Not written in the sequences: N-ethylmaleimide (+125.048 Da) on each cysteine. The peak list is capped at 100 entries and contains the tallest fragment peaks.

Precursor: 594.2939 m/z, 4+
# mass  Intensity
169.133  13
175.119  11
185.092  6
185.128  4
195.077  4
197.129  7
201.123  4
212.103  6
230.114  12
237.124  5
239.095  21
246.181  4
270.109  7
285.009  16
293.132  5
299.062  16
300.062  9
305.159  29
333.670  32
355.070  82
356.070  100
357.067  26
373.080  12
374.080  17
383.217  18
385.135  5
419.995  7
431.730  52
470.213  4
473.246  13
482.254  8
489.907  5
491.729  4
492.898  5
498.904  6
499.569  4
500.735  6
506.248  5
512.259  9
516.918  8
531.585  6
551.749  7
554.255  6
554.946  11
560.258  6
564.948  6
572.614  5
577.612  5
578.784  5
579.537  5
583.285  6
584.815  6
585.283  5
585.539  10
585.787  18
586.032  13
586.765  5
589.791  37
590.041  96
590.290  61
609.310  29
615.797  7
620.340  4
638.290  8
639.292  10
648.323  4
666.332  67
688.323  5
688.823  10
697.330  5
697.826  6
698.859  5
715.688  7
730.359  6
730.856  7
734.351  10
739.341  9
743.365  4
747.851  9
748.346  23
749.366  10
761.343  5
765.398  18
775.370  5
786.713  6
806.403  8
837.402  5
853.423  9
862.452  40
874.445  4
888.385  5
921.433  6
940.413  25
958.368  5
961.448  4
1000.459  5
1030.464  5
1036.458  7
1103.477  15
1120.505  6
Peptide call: QTNNIRDDYKYTPVGPEHAR
Match confidence: confident
Modifications: none | Error: +0.1 ppm | Backbone bonds with an ion: 12 of 19 | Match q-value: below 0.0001 | From protein: Dosage compensation regulator mle (mle, P24785) | Taxon: Drosophila melanogaster | Residues the ladder does not order: N3-D8, K10-Y11, H18-A19
Assigned peaks: [(169.133, "internal-PV-CO"), (175.119, "y1"), (197.129, "internal-PV"), (212.103, "b2-H2O"), (230.114, "b2"), (305.159, "y5 2+"), (333.670, "y6 2+"), (383.217, "y3"), (431.730, "y8 2+"), (470.213, "b8-H2O 2+"), (473.246, "y12 3+"), (482.254, "y9 2+"), (512.259, "y4"), (551.749, "b9-H2O 2+"), (554.255, "b5-NH3"), (589.791, "prec-H2O 4+"), (590.041, "prec-NH3 4+"), (590.290, "prec-NH3 4+ M+1"), (609.310, "y5"), (615.797, "b10-H2O 2+"), (648.323, "y6-H2O"), (666.332, "y6"), (697.330, "b11-H2O 2+"), (697.826, "b11-NH3 2+"), (715.688, "y18 3+"), (747.851, "b12-H2O 2+"), (748.346, "b12-NH3 2+"), (749.366, "y19 3+"), (765.398, "y7"), (862.452, "y8"), (940.413, "b8-NH3"), (1103.477, "b9-NH3"), (1120.505, "b9")]

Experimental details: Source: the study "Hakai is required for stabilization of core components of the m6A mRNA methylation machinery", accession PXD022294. The sample material stems from Drosophila melanogaster. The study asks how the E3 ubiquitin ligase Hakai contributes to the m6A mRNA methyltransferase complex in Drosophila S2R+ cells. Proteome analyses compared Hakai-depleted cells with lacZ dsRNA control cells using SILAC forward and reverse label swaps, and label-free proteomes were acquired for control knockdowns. Sample conditions: strain: S2R+; material: cells; genotype: control knockdown (lacZ dsRNA). Digestion of the proteins employed trypsin. MS2 spectra: HCD, acquired on Q Exactive Plus.